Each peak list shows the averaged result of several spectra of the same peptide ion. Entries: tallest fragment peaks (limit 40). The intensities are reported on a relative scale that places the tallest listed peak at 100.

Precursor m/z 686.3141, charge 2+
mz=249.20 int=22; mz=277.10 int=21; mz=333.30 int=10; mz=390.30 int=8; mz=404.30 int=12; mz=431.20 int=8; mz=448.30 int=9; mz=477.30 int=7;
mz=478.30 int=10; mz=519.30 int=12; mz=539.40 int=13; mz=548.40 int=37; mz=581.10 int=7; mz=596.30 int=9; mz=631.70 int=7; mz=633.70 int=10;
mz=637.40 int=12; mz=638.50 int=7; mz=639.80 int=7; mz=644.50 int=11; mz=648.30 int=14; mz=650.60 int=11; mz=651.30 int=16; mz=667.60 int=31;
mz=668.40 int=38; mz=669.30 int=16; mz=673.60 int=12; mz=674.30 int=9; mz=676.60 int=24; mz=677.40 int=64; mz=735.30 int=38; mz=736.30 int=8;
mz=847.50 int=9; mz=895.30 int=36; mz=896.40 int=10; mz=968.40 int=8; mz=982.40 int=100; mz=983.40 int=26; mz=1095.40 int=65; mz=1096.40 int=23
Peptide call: YLLSC(cam)SEDASAR
Posterior probability: 0.99
Next best: none close
Mods: carbamidomethylation on C5
Elemental formula: C56H90N16O22S
Explained intensity: 70%
Cleavages seen: 8 of 11
Protein match: SAGA complex/transcription factor TFIID complex subunit Taf5 (taf5, O13282)
Residues: 393-404
Order not shown by the fragments: Y1-L2, S10-R12
Fragment matches: 333.30 y3, 404.30 y4, 519.30 y5, 648.30 y6, 735.30 y7, 895.30 y8, 448.30 y8++, 982.40 y9, 1095.40 y10, 548.40 y10++, 277.10 b2, 390.30 b3, 477.30 b4, 637.40 b5, 968.40 b8, 539.40 y10-H2O++, 249.20 a2, 677.40 p-H2O++, 736.30 y7 iso1, 896.40 y8 iso1, 983.40 y9 iso1, 1096.40 y10 iso1

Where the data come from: Species of origin: Schizosaccharomyces pombe. Fragmentation method: CID. Fragment masses are of low resolution, good to about 0.5 m/z.